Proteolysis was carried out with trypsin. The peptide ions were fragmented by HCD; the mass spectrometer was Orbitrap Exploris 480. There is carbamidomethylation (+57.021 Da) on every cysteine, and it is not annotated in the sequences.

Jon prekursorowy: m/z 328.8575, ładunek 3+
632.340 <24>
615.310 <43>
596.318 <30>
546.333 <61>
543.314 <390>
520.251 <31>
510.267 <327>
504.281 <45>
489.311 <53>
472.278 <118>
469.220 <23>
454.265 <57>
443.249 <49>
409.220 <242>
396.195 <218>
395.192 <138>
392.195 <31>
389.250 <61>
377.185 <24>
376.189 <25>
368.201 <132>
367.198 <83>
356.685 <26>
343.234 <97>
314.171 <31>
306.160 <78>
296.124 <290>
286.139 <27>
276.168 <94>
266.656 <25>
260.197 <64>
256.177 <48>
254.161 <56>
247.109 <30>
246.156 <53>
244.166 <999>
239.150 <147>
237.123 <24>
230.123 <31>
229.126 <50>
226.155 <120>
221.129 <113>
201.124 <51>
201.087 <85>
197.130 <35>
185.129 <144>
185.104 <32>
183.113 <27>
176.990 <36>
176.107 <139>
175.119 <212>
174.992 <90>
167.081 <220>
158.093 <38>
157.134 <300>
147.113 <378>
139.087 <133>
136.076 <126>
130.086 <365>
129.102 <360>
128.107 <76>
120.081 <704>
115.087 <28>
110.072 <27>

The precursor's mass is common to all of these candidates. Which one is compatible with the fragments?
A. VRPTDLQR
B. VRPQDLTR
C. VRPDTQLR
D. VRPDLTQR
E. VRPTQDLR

B fits best. The b and y ions that match come to 4 for A, 8 for B, 4 for C, 4 for D and 4 for E.

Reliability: 0.99
Interpreted peaks: 120.08: b2-17(2+); 175.12: y1; 239.15: b2-17; 276.17: y2; 389.25: y3; 443.25: y7(2+); 256.18: b2; 504.28: y4; 615.31: y5-17; 158.09: y1-17; 596.32: b5; 356.69: y6-17(2+); 632.34: y5